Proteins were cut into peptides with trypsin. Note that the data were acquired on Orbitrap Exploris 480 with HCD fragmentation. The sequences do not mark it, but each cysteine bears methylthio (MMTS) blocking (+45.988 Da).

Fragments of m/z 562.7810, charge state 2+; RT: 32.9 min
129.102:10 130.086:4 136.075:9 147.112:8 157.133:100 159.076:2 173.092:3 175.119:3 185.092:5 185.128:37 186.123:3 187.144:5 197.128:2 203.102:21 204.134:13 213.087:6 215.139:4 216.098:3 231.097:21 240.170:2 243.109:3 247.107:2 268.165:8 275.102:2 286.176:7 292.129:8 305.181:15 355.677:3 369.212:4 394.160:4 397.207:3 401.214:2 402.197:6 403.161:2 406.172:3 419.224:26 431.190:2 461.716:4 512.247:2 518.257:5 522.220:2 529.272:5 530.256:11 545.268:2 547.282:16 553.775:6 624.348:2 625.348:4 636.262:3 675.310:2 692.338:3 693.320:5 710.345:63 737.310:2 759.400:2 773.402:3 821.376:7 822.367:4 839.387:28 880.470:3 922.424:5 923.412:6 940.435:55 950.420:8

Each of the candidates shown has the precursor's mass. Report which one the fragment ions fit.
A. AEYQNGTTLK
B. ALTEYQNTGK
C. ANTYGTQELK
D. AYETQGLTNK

The answer is B.

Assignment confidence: 99%
Fragment matches: y(1)-H2O 129.102; y(1)-NH3 130.086; imm. Y 136.075; y(1) 147.112; a(2) 157.133; int(TG) 159.076; b(2) 185.128; y(2)-H2O 186.123; int(LT-CO) 187.144; int(LT-H2O) 197.128; int(TE-CO) 203.102; y(2) 204.134; int(TE-H2O) 213.087; int(LT) 215.139; int(NT) 216.098; int(TE) 231.097; int(QN) 243.109; b(3)-H2O 268.165; b(3) 286.176; int(YQ) 292.129; y(3) 305.181; y(6)(2+) 355.677; int(TEY) 394.160; b(4)-H2O 397.207; y(4)-H2O 401.214; y(4)-NH3 402.197; int(YQN) 406.172; y(4) 419.224; y(8)-H2O(2+) 461.716; y(9)-H2O(2+) 518.257; int(TEYQ) 522.220; y(5)-H2O 529.272; y(5)-NH3 530.256; y(5) 547.282; precursor-H2O(2+) 553.775; y(6)-H2O 692.338; y(6)-NH3 693.320; y(6) 710.345; y(7)-H2O 821.376; y(7)-NH3 822.367; y(7) 839.387; y(8)-H2O 922.424; y(8)-NH3 923.412; y(8) 940.435